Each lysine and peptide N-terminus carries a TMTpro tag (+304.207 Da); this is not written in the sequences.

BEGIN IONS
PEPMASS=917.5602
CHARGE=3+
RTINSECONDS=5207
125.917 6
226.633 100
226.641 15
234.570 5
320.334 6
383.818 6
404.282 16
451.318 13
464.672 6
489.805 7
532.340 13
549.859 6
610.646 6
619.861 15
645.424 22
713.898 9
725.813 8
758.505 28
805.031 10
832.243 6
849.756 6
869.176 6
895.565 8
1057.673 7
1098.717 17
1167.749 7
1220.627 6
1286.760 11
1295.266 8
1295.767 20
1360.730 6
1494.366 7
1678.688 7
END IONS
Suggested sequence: VQLLHTQNTSLINTKK [very high]
Calculated monoisotopic mass: 2749.6636 Da
Mass error: -1.7 ppm
Backbone bonds with an ion: 9 of 15
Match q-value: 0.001
Stretches of unproven order: T6-N8, T9-S10, N13-K15
Peak assignments: 404.282 b1, 451.318 y1, 489.805 b6-18(2+), 532.340 b2, 549.859 y4(2+), 619.861 b8(2+), 645.424 b3, 713.898 b10(2+), 758.505 b4, 895.565 b5, 1098.717 y4

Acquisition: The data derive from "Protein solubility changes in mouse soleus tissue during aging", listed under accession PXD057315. In terms of species, the sample is from Mus musculus. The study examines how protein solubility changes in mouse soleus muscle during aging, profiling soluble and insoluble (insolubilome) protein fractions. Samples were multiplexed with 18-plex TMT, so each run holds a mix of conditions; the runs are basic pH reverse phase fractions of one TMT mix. The sample: run type: fraction series; material: soleus muscle; fraction: 42. The peptides result from digestion with trypsin. Acquisition: HCD on Orbitrap Exploris 480.